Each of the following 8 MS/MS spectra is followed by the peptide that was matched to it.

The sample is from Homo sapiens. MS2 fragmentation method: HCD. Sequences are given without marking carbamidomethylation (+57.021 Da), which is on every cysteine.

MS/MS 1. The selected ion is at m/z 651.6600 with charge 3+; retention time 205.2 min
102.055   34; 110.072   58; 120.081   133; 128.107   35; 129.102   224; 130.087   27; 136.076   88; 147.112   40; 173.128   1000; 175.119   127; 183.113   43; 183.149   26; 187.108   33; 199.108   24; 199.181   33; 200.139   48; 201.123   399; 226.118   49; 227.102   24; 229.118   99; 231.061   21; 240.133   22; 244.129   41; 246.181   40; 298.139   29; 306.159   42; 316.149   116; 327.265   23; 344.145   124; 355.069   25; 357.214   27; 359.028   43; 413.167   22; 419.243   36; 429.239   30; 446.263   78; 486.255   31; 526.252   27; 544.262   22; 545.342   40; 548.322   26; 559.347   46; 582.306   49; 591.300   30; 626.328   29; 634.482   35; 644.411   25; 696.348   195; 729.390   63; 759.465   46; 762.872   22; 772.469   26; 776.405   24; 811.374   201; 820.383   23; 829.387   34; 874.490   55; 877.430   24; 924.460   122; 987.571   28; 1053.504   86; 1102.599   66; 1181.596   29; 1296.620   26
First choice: SLLDDLDKELN[Deamidated]NYIMR
How sure: confident, 98%
Marked peaks: imm. E at 102.055, imm. Y at 136.076, a2 at 173.128, y1 at 175.119, b2-H2O at 183.113, b2 at 201.123, int. LD at 229.118, int. DD at 231.061, int. DK at 244.129, y2 at 306.159, int. LDD at 344.145, int. LDK at 357.214, y3 at 419.243, int. LDKE at 486.255, b5-H2O at 526.252, b5 at 544.262, y4 at 582.306, y9²⁺ at 591.300, y5 at 696.348, y12²⁺ at 762.872, y6 at 811.374, y13²⁺ at 820.383, y7 at 924.460, y8 at 1053.504, y9 at 1181.596, y10 at 1296.620

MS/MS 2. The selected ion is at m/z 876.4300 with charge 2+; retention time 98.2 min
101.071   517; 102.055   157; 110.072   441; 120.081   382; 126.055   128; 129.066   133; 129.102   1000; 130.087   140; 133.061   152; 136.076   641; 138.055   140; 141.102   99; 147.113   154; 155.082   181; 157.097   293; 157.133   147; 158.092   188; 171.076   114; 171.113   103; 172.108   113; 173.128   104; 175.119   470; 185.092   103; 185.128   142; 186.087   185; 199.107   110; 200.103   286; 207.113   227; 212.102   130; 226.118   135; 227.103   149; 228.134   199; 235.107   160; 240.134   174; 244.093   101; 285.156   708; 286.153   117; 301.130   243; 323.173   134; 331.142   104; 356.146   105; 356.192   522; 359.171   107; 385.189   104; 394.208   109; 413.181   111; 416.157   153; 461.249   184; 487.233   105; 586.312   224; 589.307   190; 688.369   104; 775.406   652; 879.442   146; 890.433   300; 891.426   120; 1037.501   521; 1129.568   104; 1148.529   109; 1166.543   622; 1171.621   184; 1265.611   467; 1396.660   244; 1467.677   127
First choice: GVQAMVEFDSVQSAQR
How sure: probable, 90%
Marked peaks: imm. Q at 101.071, imm. E at 102.055, imm. F at 120.081, a2 at 129.102, b2 at 157.097, y1-NH3 at 158.092, int. QA-CO at 172.108, y1 at 175.119, int. QA at 200.103, int. VQ at 228.134, b3 at 285.156, y2-NH3 at 286.153, int. QAM at 331.142, b4 at 356.192, y4 at 461.249, b5 at 487.233, y5 at 589.307, y6 at 688.369, y7 at 775.406, y8 at 890.433, y9 at 1037.501, y10-H2O at 1148.529, y10 at 1166.543, y11 at 1265.611, y12 at 1396.660, y13 at 1467.677

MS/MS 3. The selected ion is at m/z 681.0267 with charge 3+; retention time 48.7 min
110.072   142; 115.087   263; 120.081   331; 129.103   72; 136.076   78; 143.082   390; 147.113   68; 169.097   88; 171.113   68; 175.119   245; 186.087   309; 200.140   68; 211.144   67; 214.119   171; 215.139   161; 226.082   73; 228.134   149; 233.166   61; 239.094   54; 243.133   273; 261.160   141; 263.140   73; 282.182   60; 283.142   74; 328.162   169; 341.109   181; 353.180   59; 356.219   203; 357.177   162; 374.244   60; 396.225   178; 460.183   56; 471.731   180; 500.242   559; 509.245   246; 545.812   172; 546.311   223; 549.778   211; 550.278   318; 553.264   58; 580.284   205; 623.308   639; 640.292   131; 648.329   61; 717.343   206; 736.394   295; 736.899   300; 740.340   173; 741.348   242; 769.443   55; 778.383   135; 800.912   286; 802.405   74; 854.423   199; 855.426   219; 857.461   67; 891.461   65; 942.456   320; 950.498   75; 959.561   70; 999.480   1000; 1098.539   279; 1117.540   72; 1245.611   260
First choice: AAANLELIFVGPQHAGNYR
How sure: confident, 99%
Marked peaks: imm. H at 110.072, a2 at 115.087, imm. F at 120.081, imm. Y at 136.076, b2 at 143.082, y1 at 175.119, int. AN at 186.087, int. NL-CO at 200.140, b3 at 214.119, int. LE-CO at 215.139, int. NL at 228.134, int. IF-CO at 233.166, int. LE at 243.133, int. IF at 261.160, int. GPQ at 283.142, b4 at 328.162, int. LEL at 356.219, int. NLE at 357.177, int. LIF at 374.244, y8²⁺ at 471.731, y9²⁺ at 500.242, y4 at 509.245, y10²⁺ at 549.778, b6-NH3 at 553.264, y5 at 580.284, y11²⁺ at 623.308, y6 at 717.343, y13²⁺ at 736.394, y13²⁺ isotope at 736.899, y14²⁺ at 800.912, y15²⁺ at 857.461, y8 at 942.456, y9 at 999.480, y10 at 1098.539, y11 at 1245.611

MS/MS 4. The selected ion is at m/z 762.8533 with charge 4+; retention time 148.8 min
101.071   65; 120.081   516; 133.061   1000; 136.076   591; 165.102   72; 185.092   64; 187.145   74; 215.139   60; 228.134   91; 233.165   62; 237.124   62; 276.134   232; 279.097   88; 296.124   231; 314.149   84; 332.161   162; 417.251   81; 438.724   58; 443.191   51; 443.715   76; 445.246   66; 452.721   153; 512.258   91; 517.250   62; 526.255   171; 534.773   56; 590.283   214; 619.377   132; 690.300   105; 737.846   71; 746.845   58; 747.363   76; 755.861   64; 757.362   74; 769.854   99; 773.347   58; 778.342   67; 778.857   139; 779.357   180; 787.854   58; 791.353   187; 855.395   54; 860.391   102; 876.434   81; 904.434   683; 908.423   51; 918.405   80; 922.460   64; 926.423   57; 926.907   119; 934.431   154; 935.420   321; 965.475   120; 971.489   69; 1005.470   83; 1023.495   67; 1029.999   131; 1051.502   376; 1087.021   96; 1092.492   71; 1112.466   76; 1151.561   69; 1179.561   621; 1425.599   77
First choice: FRCPETLFQPSFIGM[Oxidation]ESAGIHETTYN
How sure: probable, 90%
Marked peaks: imm. Q at 101.071, imm. F at 120.081, y1 at 133.061, imm. Y at 136.076, int. PS at 185.092, int. TL-CO at 187.145, int. TL at 215.139, int. FQ at 276.134, y2-NH3 at 279.097, y2 at 296.124, int. PSF-H2O at 314.149, int. PSF at 332.161, b7-H2O²⁺ at 443.715, int. PSFI at 445.246, b7²⁺ at 452.721, b8-H2O²⁺ at 517.250, b8²⁺ at 526.255, b9²⁺ at 590.283, b5 at 690.300, b12²⁺ at 755.861, b6-H2O at 773.347, b6 at 791.353, a7 at 876.434, b7 at 904.434, y17-H2O²⁺ at 926.423, y17-NH3²⁺ at 926.907, y8 at 934.431, y17²⁺ at 935.420, y9 at 1005.470, b8 at 1051.502, y10 at 1092.492, a9 at 1151.561, b9 at 1179.561, y13 at 1425.599

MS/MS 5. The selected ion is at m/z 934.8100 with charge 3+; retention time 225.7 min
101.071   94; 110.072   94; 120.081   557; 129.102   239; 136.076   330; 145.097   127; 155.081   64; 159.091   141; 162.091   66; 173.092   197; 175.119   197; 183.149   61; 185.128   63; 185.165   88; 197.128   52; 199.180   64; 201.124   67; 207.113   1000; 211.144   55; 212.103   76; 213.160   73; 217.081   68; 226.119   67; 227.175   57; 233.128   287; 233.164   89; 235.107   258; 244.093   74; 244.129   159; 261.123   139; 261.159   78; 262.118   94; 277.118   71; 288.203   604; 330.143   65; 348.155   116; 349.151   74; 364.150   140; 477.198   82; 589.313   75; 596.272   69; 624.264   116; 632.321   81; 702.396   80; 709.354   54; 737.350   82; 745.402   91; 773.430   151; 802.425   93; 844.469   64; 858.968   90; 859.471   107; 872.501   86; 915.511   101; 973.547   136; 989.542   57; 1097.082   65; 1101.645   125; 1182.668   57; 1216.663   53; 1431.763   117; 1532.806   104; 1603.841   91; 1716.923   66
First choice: SFNPYSEFILATGSADKTVALWDLR as its M+1 isotope
How sure: probable, 90%
Marked peaks: imm. F at 120.081, imm. Y at 136.076, int. AT-CO at 145.097, int. AT-H2O at 155.081, imm. W at 159.091, int. AT at 173.092, y1 at 175.119, int. LA at 185.128, int. IL-CO at 199.180, int. TV at 201.124, a2 at 207.113, int. NP at 212.103, int. SE at 217.081, int. IL at 227.175, int. PY-CO at 233.128, int. FI-CO at 233.164, b2 at 235.107, int. DK at 244.129, int. PY at 261.123, int. FI at 261.159, int. FN at 262.118, int. EF at 277.118, y2 at 288.203, int. PYS-H2O at 330.143, int. PYS at 348.155, b3 at 349.151, int. SEF at 364.150, int. PYSE at 477.198, y4 at 589.313, int. PYSEF at 624.264, y5 at 702.396, int. PYSEFI at 737.350, y6 at 773.430, y15²⁺ at 802.425, y16²⁺ at 858.968, y16²⁺ isotope at 859.471, y7 at 872.501, y17²⁺ at 915.511, y8 at 973.547, y20²⁺ at 1097.082, y9 at 1101.645, y10 at 1216.663, y13 at 1431.763, y14 at 1532.806, y15 at 1603.841, y16 at 1716.923

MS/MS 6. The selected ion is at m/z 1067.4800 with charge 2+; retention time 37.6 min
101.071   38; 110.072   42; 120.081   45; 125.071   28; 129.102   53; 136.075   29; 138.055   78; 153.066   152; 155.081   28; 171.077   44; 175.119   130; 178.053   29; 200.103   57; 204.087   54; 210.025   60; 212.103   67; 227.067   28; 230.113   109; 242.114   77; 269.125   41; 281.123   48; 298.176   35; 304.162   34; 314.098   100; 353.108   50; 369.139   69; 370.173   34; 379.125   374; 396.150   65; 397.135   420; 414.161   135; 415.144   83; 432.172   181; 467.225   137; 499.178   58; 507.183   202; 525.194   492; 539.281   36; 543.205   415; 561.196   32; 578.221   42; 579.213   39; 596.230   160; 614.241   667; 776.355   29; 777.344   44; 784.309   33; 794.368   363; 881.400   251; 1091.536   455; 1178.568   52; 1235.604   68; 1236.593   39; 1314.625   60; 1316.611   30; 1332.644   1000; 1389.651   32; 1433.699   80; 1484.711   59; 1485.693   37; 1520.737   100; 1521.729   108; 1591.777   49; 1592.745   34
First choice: [Gln->pyro-Glu]-QDSTQASTPGSPLSPTEYER
How sure: confident, 99%
Marked peaks: imm. Q at 101.071, imm. Y at 136.075, int. PG at 155.081, y1 at 175.119, int. QA at 200.103, int. TQ-H2O at 212.103, b2 at 227.067, int. TQ at 230.113, int. PGS at 242.114, int. SPL at 298.176, y2 at 304.162, b3 at 314.098, b4-H2O at 397.135, b4 at 415.144, int. DSTQ at 432.172, y3 at 467.225, b5-H2O at 525.194, int. PGSPLS at 539.281, b5 at 543.205, b6-H2O at 596.230, b6 at 614.241, y6-H2O at 776.355, y6-NH3 at 777.344, b8-H2O at 784.309, y6 at 794.368, y7 at 881.400, y9 at 1091.536, y10 at 1178.568, y12-H2O at 1314.625, y12 at 1332.644, y13 at 1433.699, y14 at 1520.737, y14 isotope at 1521.729

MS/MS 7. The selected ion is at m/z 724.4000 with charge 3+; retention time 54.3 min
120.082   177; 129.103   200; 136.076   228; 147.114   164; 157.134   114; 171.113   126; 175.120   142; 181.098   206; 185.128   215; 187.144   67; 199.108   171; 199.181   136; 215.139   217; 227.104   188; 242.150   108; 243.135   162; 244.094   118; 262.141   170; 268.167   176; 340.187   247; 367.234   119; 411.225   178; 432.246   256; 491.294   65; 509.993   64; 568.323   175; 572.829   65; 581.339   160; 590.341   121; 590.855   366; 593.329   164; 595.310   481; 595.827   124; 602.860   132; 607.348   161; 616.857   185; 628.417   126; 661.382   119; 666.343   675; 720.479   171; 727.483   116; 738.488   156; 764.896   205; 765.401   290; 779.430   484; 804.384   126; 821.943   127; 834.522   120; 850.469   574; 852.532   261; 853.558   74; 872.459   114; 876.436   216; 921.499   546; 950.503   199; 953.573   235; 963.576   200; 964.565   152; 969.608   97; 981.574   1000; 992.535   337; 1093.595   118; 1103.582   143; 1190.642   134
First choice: [Carbamyl]-NVLRVINEPTAAALAYGLDK
How sure: confident, 99%
Marked peaks: y1-H2O at 129.103, imm. Y at 136.076, y1 at 147.114, y2 at 262.141, y4 at 432.246, y5 at 595.310, y12²⁺ at 595.827, y6 at 666.343, y15-H2O²⁺ at 764.896, y15-NH3²⁺ at 765.401, y7 at 779.430, y8 at 850.469, y9 at 921.499, y10 at 992.535, y11 at 1093.595, y12 at 1190.642

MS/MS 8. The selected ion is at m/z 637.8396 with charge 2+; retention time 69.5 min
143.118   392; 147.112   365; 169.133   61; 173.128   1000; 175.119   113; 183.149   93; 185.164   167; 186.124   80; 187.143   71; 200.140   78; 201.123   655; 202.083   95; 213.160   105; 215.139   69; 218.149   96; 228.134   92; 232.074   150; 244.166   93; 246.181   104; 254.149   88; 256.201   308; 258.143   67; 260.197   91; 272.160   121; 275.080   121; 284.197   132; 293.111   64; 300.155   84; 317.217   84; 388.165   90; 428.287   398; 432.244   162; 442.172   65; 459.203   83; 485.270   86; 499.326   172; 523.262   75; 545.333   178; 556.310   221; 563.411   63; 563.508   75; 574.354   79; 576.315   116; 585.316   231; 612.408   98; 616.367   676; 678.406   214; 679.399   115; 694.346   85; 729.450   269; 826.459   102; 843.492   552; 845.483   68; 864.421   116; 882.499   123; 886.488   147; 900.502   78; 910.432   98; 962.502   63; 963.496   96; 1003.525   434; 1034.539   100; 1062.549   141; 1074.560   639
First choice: SLACNIALDAVK
How sure: confident, 99%
Marked peaks: y1 at 147.112, a2 at 173.128, int. NI-CO at 200.140, b2 at 201.123, int. NI at 228.134, int. AC at 232.074, a3 at 244.166, y2 at 246.181, b3-H2O at 254.149, b3 at 272.160, int. CN at 275.080, int. ALD at 300.155, y3 at 317.217, int. CNI at 388.165, y4 at 432.244, int. LACN at 459.203, y5 at 545.333, y11-H2O²⁺ at 585.316, y6 at 616.367, y7 at 729.450, y8-NH3 at 826.459, y8 at 843.492, y9 at 1003.525, y10 at 1074.560